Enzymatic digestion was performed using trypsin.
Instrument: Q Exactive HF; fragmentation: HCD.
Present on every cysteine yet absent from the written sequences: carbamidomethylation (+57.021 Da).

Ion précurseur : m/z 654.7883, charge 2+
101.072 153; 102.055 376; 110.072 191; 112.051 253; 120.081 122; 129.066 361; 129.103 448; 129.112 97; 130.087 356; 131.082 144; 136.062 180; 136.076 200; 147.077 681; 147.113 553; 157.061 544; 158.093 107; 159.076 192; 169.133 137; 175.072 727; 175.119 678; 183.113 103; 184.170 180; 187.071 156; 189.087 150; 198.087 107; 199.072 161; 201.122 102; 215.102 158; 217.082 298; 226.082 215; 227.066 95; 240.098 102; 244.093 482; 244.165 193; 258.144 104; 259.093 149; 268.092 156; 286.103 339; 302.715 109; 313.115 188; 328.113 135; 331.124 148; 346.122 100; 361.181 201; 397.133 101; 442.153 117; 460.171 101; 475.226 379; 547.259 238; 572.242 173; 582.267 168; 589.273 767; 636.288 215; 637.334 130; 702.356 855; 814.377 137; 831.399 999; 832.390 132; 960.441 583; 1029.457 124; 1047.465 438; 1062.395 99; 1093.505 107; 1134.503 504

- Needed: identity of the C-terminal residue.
  R (arginine).

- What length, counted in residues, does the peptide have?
  Peptide length = 12 residues.

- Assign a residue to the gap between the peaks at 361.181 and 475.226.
  The gap comes to 114.045. The residue that fits is asparagine (N), residue mass 114.043.

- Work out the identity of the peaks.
  831.399: y7
702.356: y6
589.273: y5
175.072: b2
147.077: a2
175.119: y1
960.441: y8
157.061: b2-H2O
1134.503: y10
244.093: b3-H2O
1047.465: y9
475.226: y4
102.055: imm(E)
217.082: int(SE)
361.181: y3
159.076: int(GE-CO)
572.242: y5-NH3
199.072: int(SE-H2O)
187.071: int(GE)
189.087: int(SE-CO)
259.093: int(EE)
331.124: b4-H2O
814.377: y7-NH3
1029.457: y9-H2O
158.093: y1-NH3
460.171: b5-H2O
129.112: imm(R)

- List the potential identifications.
    SSSSEELNNGER [99%]